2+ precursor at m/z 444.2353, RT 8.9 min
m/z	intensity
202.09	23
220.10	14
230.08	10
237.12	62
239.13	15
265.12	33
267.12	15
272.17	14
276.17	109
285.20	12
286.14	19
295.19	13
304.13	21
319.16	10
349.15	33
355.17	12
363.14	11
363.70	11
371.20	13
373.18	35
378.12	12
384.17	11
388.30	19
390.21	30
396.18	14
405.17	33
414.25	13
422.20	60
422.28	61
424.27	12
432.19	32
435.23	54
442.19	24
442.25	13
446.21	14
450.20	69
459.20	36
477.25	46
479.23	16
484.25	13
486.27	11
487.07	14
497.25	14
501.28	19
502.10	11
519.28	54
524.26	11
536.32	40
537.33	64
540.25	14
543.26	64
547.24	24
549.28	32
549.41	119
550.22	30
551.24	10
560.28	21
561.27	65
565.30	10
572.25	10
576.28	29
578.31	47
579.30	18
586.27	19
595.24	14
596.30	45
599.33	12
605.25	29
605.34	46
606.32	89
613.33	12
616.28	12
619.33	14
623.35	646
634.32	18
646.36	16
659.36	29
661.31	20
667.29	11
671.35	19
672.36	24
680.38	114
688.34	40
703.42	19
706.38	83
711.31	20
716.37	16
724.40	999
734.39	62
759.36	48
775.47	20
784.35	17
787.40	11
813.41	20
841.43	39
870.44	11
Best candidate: YTSNFKK
Match confidence: 98%
PTMs: none; Matched intensity: 51%; Backbone bonds with an ion: 3 of 6; Organism: Flavobacterium johnsoniae
Peak identities: 237.12 a2, 265.12 b2, 276.17 internal-FK, 349.15 internal-SNF, 390.21 internal-NFK, 435.23 parent-H2O++, 450.20 internal-TSNF, 477.25 internal-SNFK, 536.32 y4, 605.34 y5-H2O, 606.32 y5-NH3, 623.35 y5, 724.40 y6

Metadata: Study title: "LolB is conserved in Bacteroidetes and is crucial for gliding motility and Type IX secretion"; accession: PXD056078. Species of origin: Flavobacterium johnsoniae. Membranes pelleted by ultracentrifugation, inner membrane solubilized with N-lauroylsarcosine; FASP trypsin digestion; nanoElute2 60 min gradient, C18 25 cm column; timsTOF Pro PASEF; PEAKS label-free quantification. Protein digestion was performed with trypsin. The measurements were made on timsTOF Pro.